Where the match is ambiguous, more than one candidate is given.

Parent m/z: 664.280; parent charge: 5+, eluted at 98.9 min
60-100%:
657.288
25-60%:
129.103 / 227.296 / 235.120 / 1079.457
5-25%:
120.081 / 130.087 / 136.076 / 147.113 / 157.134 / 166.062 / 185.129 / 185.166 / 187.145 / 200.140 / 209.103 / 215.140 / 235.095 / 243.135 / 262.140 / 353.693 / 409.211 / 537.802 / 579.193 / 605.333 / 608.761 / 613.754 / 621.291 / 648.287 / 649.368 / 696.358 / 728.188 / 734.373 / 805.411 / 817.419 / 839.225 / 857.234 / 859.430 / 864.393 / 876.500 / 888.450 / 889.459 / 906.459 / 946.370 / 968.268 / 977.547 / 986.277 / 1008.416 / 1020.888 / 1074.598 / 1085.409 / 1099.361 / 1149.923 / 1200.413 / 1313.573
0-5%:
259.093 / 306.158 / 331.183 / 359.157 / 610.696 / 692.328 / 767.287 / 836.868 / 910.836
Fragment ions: 147.113 [y1 +K] | 262.140 [y2 +D] | 409.211 [y3 +F] | 696.358 [y6 +STV] | 859.430 [y7 +Y] | 1008.416 [y8 +C[Methylthio]] | 1079.457 [y9 +A] | 608.761 [y10++ +H] | 1313.573 [y11 +P] | 657.288 [y11++] | 946.370 [y16++] | 1020.888 [y17++ +C[Methylthio]] | 1085.409 [y18++ +E] | 1149.923 [y19++ +E] | 185.129 [b2 +LA] | 605.333 [b5 +KEY] | 734.373 [b6 +E] | 805.411 [b7 +A] | 906.459 [b8 +T] | 129.103 [y1-H2O] | 130.087 [y1-NH3] | 648.287 [y11-H2O++] | 888.450 [b8-H2O] | 157.134 [a2] | 187.145 [internal TL-CO] | 200.140 [internal AK] | 209.103 [internal HA] | 215.140 [internal TL] | 235.120 [internal PH] | 243.135 [internal LE] | 259.093 [internal EE] | 306.158 [internal PHA] | 359.157 [internal KDD] | 120.081 [F immonium] | 136.076 [Y immonium] | 889.459 [b8-H2O 13C]
Ranking:
1) LAKEYEATLEEC[Methylthio]C[Methylthio]AKDDPHAC[Methylthio]YSTVFDK - 0.99
PTMs: methylthio (MMTS) blocking on C12, methylthio (MMTS) blocking on C13 and methylthio (MMTS) blocking on C21
Chemical formula: C140H213N33O48S6
Monoisotopic mass: 3316.3565 Da
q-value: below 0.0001
Protein: Albumin (ALB, P02769)
Protein positions: 372-399
Taxon: Bos taurus
Residues the ladder does not order: L1-A2, K3-Y5, C13-D17, S23-V25

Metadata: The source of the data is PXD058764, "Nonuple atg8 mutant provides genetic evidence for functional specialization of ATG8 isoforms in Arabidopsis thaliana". Organism: Arabidopsis thaliana. The enzyme used for digestion was trypsin. Tandem mass spectra were obtained on Orbitrap Exploris 480 by means of HCD fragmentation.